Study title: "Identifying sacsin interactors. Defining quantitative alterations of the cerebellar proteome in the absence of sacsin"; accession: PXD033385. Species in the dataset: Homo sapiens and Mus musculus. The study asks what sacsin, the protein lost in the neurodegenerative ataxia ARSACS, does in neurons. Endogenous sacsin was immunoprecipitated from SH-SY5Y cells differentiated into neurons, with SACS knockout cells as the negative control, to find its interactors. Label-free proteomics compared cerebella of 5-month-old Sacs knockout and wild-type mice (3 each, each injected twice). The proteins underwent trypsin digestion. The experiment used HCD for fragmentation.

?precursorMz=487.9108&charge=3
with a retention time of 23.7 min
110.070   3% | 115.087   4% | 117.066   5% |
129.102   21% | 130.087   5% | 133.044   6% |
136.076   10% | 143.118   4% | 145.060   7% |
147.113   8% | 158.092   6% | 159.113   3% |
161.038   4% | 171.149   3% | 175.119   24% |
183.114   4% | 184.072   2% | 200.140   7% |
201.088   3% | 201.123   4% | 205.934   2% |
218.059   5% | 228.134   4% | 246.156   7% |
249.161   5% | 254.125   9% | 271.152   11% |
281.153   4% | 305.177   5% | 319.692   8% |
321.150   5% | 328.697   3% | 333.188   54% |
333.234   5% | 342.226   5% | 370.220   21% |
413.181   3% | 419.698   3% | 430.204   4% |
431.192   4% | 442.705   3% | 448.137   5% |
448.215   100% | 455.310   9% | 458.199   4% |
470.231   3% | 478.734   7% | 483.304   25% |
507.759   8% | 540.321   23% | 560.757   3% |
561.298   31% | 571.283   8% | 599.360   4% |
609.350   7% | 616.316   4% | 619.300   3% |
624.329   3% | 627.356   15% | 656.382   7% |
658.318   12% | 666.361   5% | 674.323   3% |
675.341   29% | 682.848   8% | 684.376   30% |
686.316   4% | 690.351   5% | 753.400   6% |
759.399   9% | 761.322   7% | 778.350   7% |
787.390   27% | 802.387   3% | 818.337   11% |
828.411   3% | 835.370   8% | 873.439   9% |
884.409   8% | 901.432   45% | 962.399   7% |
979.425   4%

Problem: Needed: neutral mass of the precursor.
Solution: 1460.711 Da; that is (m/z − 1.00728) times 3.

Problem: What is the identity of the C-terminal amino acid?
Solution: R (arginine).

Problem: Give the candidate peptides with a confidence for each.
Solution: NRVIGSGCNLDSAR (0.99)

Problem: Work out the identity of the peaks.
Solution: 448.215 y4, 333.188 y3, 901.432 b9, 561.298 y5, 684.376 b7, 675.341 y6, 787.390 b8, 483.304 b4, 175.119 y1, 540.321 b5, 370.220 b3, 627.356 b6, 658.318 y6-NH3, 818.337 y8-NH3, 271.152 b2, 254.125 b2-NH3, 873.439 a9, 455.310 a4, 884.409 b9-NH3, 507.759 b10++, 835.370 y8, 145.060 internal-GS, 200.140 internal-NL-CO, 656.382 a7, 761.322 y7-NH3, 778.350 y7, 246.156 y2, 962.399 y10-NH3, 609.350 b6-H2O, 133.044 internal-GC-CO, 158.092 y1-NH3, 305.177 b6-H2O++, 117.066 internal-GS-CO, 342.226 a3, 218.059 internal-CN, 666.361 b7-H2O, 430.204 y4-H2O, 161.038 internal-GC, 979.425 y10, 228.134 internal-NL, 431.192 y4-NH3, 599.360 a6, 281.153 y5++, 442.705 b9-NH3++